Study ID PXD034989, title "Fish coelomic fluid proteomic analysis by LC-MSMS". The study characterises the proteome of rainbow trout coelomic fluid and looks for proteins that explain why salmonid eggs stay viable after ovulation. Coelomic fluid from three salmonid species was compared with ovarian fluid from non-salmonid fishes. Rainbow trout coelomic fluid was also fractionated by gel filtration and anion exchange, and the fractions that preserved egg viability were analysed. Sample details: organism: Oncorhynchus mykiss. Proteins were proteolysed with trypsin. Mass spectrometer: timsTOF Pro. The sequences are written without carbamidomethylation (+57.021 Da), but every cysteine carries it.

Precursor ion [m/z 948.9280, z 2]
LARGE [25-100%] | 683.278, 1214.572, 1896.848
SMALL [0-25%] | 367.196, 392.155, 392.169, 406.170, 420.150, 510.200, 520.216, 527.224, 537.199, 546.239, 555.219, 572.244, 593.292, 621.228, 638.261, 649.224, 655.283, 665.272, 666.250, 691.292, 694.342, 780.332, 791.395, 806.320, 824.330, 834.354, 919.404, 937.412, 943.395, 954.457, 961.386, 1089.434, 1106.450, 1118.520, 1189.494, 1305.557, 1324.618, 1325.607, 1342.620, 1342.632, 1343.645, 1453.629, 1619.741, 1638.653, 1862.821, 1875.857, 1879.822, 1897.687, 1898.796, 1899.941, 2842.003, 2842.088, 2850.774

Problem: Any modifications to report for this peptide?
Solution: None to report.

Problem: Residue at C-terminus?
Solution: Lysine, K.

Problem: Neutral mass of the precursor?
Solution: The neutral mass is 1895.841 Da, from (m/z − 1.00728) × 2.

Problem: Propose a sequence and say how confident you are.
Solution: YNNYQPYYPTPEYGK - confident

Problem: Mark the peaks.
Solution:
m/z 367.196: y3
m/z 593.292: y5
m/z 694.342: y6
m/z 791.395: y7
m/z 954.457: y8
m/z 1214.572: y10
m/z 1342.632: y11
m/z 1619.741: y13
m/z 392.155: b3
m/z 555.219: b4
m/z 683.278: b5
m/z 780.332: b6
m/z 943.395: b7
m/z 1106.450: b8
m/z 1324.618: y11-H2O
m/z 1325.607: y11-NH3
m/z 665.272: b5-H2O
m/z 666.250: b5-NH3
m/z 1089.434: b8-NH3
m/z 527.224: a4
m/z 655.283: a5
m/z 1896.848: prec
m/z 406.170: internal NYQ
m/z 520.216: internal NNYQ
m/z 1343.645: y11 M+1

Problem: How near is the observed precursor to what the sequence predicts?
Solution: m/z (calc) = 948.9256; error = +2.5 ppm.

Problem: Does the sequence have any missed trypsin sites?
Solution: None were missed.

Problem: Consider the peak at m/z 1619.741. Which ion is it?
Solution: The signal at m/z 1619.741 corresponds to y13, namely the last 13 residues (NYQPYYPTPEYGK), charge 1+.

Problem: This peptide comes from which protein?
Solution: SRCR domain-containing protein (LOC110513965, A0A8K9UB00, Oncorhynchus mykiss), residues 469 to 483 (other genes whose proteins hold it: 2).